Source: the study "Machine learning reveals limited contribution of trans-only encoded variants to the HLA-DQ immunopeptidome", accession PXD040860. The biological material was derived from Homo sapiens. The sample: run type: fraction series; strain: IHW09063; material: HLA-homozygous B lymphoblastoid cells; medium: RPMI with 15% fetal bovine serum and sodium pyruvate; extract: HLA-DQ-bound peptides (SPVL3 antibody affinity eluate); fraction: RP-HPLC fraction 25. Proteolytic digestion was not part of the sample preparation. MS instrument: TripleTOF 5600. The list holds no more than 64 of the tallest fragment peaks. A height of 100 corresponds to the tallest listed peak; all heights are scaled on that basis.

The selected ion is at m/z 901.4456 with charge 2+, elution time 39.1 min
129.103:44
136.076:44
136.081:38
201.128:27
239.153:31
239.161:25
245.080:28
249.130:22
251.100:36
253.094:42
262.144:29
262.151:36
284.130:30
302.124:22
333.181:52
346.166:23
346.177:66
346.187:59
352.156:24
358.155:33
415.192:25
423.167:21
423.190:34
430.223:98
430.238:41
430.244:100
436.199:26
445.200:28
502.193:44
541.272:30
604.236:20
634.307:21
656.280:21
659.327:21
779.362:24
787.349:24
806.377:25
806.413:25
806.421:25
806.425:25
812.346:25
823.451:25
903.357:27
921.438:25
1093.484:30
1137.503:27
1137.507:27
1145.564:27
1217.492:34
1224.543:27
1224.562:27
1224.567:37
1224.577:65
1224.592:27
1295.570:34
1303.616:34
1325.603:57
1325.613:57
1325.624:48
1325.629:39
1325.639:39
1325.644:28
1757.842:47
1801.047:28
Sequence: YSIITSCLDFTQPADK - almost certain
PTMs: none | Calculated monoisotopic mass: 1800.8604 Da | Matched intensity: 27% | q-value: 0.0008 | Protein match: Autotaxin (ENPP2, Q13822) | Protein positions: 769-784 | Organism: Homo sapiens
Interpreted peaks:
- 430.223: y4
- 346.177: b3-H2O
- 1325.603: y12
- 333.181: y3
- 129.103: y1-H2O
- 136.076: immonium Y
- 251.100: b2
- 541.272: y5-NH3
- 284.130: internal PAD
- 262.144: y2
- 1224.562: y11
- 1137.507: y10
- 806.413: y7
- 921.438: y8
- 659.327: y6